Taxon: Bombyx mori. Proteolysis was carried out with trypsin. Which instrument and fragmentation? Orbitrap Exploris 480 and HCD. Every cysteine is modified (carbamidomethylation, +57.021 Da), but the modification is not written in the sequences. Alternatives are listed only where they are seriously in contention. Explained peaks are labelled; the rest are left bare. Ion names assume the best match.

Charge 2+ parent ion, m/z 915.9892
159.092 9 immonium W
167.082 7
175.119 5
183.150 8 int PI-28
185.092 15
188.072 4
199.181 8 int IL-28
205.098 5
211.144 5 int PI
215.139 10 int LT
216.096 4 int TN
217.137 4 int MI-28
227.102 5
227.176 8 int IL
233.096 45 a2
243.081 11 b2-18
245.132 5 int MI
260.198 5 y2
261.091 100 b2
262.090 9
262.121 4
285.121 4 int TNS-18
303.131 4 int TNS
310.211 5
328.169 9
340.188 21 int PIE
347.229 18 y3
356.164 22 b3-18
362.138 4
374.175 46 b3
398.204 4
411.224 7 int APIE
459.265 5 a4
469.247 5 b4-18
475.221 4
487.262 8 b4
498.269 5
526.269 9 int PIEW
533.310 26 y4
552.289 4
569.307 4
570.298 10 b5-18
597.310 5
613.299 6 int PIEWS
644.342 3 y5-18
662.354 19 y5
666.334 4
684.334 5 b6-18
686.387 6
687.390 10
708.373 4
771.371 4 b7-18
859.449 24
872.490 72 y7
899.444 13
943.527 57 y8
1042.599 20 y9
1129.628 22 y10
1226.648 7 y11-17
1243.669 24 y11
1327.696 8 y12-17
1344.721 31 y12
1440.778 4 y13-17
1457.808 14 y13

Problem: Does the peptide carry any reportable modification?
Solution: The answer is no.

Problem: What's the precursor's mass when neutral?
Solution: 1829.964 Da, found by subtracting 1.00728 from the m/z and multiplying the difference by 2.

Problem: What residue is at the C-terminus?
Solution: Lysine, symbol K.

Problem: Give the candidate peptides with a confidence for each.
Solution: EMILTNSVAPIEWSLK
Estimated confidence: near certain, 99%
Other possibilities: none